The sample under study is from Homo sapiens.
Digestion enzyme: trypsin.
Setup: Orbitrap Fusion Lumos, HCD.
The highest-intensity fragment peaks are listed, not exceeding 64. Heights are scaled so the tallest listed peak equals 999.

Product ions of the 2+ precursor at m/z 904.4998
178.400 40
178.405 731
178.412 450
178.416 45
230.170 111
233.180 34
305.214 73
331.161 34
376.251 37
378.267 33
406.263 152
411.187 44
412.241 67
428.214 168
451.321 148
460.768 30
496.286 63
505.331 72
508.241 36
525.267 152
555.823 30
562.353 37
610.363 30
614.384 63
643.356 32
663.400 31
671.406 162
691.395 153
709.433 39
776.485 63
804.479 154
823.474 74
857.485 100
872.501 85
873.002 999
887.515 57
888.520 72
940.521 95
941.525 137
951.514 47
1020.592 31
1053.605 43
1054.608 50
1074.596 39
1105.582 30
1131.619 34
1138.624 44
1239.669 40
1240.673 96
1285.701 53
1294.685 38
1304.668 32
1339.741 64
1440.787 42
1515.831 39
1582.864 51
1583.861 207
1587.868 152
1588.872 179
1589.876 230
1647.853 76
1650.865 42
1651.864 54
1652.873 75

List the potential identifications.
(tmtpro)-TVGEIM(ox)WGYK(tmtpro) (prob. 99%)

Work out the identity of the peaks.
305.214 tag ion | 378.267 a1 | 406.263 b1 | 451.321 y1 | 505.331 b2 | 562.353 b3 | 614.384 y2 | 663.400 a4 | 671.406 y3 | 691.395 b4 | 776.485 a5 | 804.479 b5 | 857.485 y4 | 872.501 precursor-CH4SO 2+ | 887.515 b6-CH4SO | 940.521 y5-CH4SO | 951.514 b6 | 1053.605 y6-CH4SO | 1054.608 y6-CH4SO iso1 | 1239.669 y8-CH4SO

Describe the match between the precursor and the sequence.
Error in ppm: +0.8 (calculated m/z 904.4990).

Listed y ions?
y1, y2, y3 and y4.

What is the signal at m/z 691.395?
m/z 691.395 is identified as b4, representing the first 4 residues (TVGE), charge 1+.